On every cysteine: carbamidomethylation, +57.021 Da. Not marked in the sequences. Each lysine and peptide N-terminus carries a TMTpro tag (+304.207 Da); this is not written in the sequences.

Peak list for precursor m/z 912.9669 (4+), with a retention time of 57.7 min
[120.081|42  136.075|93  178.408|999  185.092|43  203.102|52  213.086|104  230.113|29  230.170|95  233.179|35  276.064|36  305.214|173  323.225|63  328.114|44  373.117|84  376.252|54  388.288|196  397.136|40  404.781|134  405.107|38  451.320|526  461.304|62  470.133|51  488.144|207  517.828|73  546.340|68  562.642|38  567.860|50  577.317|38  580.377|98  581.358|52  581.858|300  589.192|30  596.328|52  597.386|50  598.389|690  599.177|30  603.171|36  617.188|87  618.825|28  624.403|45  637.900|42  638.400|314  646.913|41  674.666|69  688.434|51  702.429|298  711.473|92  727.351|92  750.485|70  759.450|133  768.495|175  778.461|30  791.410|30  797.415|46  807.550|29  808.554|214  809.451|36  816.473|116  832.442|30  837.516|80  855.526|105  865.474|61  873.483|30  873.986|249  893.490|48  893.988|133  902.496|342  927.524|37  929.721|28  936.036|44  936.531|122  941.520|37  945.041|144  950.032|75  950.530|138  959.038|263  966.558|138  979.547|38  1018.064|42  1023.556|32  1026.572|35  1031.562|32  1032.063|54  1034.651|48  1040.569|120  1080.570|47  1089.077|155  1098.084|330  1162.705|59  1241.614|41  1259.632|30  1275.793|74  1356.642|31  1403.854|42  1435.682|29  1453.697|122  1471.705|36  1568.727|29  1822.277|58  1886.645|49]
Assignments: no ion series assigned
Possible sequences: no peptide assigned
Precursor neutral mass: 3647.838 Da

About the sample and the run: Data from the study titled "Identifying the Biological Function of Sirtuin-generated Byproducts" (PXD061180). The sample was obtained from Homo sapiens. Sample details: strain: HCT116; material: cell lysate; extract: soluble fraction after 48-58 °C heat gradient; multiplexed treatments: water control, O-acetyl-ADP-ribose, ADP-ribose, nicotinamide, NAD, AMP (1 mM each). Protease for the digest: trypsin. Tandem mass spectra were obtained on Orbitrap Fusion Lumos by means of HCD fragmentation.